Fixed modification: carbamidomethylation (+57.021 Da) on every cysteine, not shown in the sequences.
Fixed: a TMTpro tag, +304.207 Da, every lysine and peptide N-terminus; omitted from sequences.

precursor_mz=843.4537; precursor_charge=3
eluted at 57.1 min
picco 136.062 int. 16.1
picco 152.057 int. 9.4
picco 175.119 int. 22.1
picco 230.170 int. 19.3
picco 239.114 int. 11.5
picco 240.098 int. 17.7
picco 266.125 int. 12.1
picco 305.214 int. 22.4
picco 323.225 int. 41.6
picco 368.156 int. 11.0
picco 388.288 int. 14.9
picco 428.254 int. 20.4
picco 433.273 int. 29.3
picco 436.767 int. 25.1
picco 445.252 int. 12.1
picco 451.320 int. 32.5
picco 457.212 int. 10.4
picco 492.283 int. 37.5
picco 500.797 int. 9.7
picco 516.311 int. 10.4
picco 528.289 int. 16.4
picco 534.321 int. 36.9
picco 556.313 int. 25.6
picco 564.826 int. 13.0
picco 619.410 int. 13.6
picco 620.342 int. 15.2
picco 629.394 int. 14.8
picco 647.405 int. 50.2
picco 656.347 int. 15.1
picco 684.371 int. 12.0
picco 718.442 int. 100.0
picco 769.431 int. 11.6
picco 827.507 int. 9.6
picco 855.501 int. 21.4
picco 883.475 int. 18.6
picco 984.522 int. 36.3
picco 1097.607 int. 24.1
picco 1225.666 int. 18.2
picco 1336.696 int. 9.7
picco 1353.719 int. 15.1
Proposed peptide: QTIAHQQQQLTNLQM(+15.99)AAQR
Estimated confidence: near certain
Calculated monoisotopic mass: 2527.3250 Da
Backbone bonds with an ion: 11 of 18
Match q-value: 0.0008
Observed mass: 2527.339 Da
Fragment assignments:
- y1, 175.119
- internal HQ, 266.125
- cleaved tag, 305.214
- b5^2+, 428.254
- b1, 433.273
- y4, 445.252
- b6^2+, 492.283
- b2-18, 516.311
- y5-64, 528.289
- b2, 534.321
- b7^2+, 556.313
- a3, 619.410
- b8^2+, 620.342
- b3-18, 629.394
- b3, 647.405
- y6-64, 656.347
- b9^2+, 684.371
- b4, 718.442
- y7-64, 769.431
- a5, 827.507
- b5, 855.501
- y8-64, 883.475
- y9-64, 984.522
- y10-64, 1097.607
- y11-64, 1225.666
- y12-64, 1353.719

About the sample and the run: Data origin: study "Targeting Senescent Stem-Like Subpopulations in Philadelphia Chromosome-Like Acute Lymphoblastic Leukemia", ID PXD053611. The sample was obtained from Mus musculus. Experimental condition: run type: fraction series; material: leukemia cells from xenograft; health: CRLF2-rearranged Ph-like B-cell acute lymphoblastic leukemia; treatment: ruxolitinib in vivo; extract: TiO2 phosphopeptide enrichment; mixed channels: ruxolitinib 0, 3, 7, 28, 56 days in two xenograft models; fraction: 18. Cleavage enzyme: trypsin. Fragment spectra were generated by HCD and measured on Q Exactive HF.